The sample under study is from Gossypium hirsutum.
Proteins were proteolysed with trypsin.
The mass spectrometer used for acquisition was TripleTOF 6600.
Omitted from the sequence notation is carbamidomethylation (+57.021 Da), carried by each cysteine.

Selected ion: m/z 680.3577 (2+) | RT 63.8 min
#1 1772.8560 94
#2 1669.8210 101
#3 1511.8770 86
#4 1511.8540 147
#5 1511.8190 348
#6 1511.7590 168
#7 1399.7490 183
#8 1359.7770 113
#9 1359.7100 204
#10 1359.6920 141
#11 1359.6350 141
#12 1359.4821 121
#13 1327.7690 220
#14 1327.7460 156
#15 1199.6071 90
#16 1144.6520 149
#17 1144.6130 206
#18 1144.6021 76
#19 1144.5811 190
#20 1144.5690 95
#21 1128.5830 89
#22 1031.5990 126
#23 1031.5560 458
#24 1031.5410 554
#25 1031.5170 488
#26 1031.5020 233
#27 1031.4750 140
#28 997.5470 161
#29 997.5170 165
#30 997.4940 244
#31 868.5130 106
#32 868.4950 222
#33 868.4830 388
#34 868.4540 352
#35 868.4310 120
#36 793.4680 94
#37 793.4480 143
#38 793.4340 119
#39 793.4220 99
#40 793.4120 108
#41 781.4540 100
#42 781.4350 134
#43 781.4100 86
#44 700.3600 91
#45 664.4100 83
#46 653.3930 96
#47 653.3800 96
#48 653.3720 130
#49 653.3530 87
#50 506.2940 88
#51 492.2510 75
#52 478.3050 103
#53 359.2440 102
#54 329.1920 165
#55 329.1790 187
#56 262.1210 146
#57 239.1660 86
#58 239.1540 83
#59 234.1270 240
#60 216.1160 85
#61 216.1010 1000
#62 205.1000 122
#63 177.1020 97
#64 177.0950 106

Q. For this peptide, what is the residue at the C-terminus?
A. R (arginine).

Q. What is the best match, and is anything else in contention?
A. TNIYSQFFLAR - firm, 99%

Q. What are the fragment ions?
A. b2 (216.1010); y8 (1031.5410); y7 (868.4540); y9 (1144.6130); parent (1359.7100); b3 (329.1790); y6 (781.4350); y3 (359.2440); y5 (653.3800); b4 (492.2510)

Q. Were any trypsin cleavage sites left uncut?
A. None.

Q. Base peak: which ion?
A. The peak at m/z 216.1010 belongs to b2, i.e. the first 2 residues (TN), charge 1+.